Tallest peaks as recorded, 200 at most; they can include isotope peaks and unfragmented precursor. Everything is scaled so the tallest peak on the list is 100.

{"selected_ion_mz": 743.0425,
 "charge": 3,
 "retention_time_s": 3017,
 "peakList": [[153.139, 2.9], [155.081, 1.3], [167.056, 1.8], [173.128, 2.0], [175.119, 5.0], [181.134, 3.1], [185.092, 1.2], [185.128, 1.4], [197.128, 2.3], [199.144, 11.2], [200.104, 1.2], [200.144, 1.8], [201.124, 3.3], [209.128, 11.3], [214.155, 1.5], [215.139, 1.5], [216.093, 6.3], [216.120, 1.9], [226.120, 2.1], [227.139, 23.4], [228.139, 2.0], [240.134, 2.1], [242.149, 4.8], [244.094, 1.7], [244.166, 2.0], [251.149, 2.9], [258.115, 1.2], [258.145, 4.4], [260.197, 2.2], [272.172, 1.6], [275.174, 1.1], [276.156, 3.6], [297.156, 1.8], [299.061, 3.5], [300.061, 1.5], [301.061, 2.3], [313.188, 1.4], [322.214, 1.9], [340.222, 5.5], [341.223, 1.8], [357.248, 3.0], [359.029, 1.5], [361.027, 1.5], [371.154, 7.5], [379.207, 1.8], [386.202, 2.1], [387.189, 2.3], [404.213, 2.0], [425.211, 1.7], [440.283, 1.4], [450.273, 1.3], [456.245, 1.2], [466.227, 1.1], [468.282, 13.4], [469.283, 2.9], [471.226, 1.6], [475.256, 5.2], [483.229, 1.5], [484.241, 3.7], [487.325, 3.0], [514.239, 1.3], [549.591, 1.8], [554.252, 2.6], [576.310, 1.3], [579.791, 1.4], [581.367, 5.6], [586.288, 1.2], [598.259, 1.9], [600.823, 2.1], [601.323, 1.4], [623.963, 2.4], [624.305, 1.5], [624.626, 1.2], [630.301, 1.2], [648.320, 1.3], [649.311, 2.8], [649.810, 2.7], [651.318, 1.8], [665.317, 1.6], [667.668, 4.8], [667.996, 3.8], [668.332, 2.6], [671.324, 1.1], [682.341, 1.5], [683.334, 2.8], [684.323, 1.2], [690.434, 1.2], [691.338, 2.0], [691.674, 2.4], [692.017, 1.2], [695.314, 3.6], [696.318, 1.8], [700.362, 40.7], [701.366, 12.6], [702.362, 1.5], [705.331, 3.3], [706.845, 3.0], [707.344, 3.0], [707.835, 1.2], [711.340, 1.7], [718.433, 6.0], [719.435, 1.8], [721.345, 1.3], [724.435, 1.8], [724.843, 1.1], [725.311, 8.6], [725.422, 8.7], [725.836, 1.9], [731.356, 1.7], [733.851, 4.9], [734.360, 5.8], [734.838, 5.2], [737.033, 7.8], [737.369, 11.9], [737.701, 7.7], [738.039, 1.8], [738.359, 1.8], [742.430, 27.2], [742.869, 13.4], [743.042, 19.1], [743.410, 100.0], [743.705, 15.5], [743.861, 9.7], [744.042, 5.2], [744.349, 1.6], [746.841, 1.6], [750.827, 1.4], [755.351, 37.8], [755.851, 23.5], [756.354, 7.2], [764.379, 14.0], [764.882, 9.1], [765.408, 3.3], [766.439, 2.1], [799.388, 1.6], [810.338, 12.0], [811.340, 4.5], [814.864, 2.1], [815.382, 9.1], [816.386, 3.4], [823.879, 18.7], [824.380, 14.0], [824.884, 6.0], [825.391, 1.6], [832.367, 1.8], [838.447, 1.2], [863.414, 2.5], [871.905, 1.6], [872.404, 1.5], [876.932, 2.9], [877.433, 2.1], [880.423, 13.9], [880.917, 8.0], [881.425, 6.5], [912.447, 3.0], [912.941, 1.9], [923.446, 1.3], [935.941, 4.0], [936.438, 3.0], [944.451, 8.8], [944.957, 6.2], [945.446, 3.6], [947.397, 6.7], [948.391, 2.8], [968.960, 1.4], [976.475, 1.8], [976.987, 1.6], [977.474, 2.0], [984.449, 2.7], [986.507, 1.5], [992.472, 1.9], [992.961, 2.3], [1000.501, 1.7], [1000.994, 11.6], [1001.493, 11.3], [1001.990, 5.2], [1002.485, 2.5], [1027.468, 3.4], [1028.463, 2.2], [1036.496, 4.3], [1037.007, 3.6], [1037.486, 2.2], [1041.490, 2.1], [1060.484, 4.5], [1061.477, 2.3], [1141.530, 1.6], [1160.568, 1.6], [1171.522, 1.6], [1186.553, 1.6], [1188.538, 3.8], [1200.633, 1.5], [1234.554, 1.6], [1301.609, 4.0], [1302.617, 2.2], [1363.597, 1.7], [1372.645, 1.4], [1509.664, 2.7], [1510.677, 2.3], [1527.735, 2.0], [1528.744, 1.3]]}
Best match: (ac)-LALQLHPDRNPDDPQAQEK
Conf.: favoured
Not ruled out: nothing close
Explained peaks:
700.362	y6
755.351	y13++
755.851	y13++ isotope
227.139	b2
743.042	precursor+++
823.879	y14++
824.380	y14++ isotope
764.379	b13++
880.423	y15++
468.282	b4
701.366	y6 isotope
737.369	precursor-NH3+++
1000.994	y17++
1001.493	y17++ isotope
209.128	b2-H2O
199.144	a2
815.382	y7
764.882	b13++ isotope
944.451	y16++
880.917	y15++ isotope
737.033	precursor-H2O+++
737.701	precursor-NH3+++ isotope
756.354	y13++ 2nd isotope
881.425	y15++ 2nd isotope
944.957	y16++ isotope
824.884	y14++ 2nd isotope
718.433	b6
581.367	b5
340.222	b3
1001.990	y17++ 2nd isotope
475.256	y4
667.668	y17+++
242.149	LQ internal
258.145	y2-H2O
1036.496	y18++
935.941	y16-NH3++
667.996	y17+++ isotope
276.156	y2
1037.007	y18++ isotope
695.314	PDRNPD internal
1027.468	y9
816.386	y7 isotope
936.438	y16-NH3++ isotope
912.447	b16++
876.932	b15++
251.149	LH internal
469.283	b4 isotope
649.311	y11++
683.334	y6-NH3
649.810	y11++ isotope
1509.664	y13
554.252	PQAQE internal
668.332	y17+++ 2nd isotope
1002.485	y17++ 3rd isotope
691.674	y18+++ isotope
387.189	y3-NH3
1510.677	y13 isotope
1028.463	y9 isotope
814.864	y14-H2O++
877.433	b15++ isotope
386.202	y3-H2O
226.120	PQ internal
600.823	b10++
404.213	y3
1527.735	b13
691.338	y18+++
912.941	b16++ isotope
992.472	y17-NH3++
322.214	b3-H2O
738.039	precursor-NH3+++ 2nd isotope
379.207	QLH internal
341.223	b3 isotope
696.318	PDRNPD internal isotope
297.156	PQA internal
719.435	b6 isotope
976.475	b17++
425.211	PQAQ internal
871.905	y15-NH3++
1141.530	y10
746.841	y13-NH3++
825.391	y14++ 3rd isotope
872.404	y15-NH3++ isotope
483.229	PDRN internal
682.341	y6-H2O
1200.633	b10
214.155	LQ-CO internal
313.188	ALQ internal
440.283	a4
185.128	AL internal
601.323	b10++ isotope
1528.744	b13 isotope
514.239	y9++
450.273	b4-H2O
200.104	QA internal
586.288	y5-NH3
690.434	a6

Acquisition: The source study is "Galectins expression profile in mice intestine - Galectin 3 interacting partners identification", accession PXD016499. Source species: Mus musculus. Experimental condition: strain: C57BL/6; material: jejunum enterocytes. Protein cleavage by trypsin. Which fragmentation method? HCD.